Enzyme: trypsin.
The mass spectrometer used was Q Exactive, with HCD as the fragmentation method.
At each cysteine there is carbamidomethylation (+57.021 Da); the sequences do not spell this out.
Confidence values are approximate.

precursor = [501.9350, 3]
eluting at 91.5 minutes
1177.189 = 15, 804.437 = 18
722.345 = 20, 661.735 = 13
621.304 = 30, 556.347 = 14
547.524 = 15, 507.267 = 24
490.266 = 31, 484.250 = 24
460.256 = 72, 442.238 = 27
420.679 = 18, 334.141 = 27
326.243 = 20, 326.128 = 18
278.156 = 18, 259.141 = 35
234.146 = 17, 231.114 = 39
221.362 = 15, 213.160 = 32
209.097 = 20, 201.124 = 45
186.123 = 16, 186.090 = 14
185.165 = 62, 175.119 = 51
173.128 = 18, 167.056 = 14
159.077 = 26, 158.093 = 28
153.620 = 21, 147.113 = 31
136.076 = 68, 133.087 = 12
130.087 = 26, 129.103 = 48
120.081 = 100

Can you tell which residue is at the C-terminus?
Arginine (R)

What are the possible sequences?
VIIVMPETMSVER
Confidence: 99%

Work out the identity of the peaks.
175.119 (y1), 490.266 (y4), 621.304 (y5), 722.345 (y6), 213.160 (b2), 326.243 (b3), 556.347 (b5), 158.093 (y1-NH3), 185.165 (a2)

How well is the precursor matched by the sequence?
Error -0.3 ppm vs. calculated m/z 501.9352.

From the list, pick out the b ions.
b2, b3 and b5.

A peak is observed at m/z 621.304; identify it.
The annotation at m/z 621.304 is y5, which stands for the last 5 residues (MSVER), charge 1+.

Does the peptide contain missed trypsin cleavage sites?
No, none.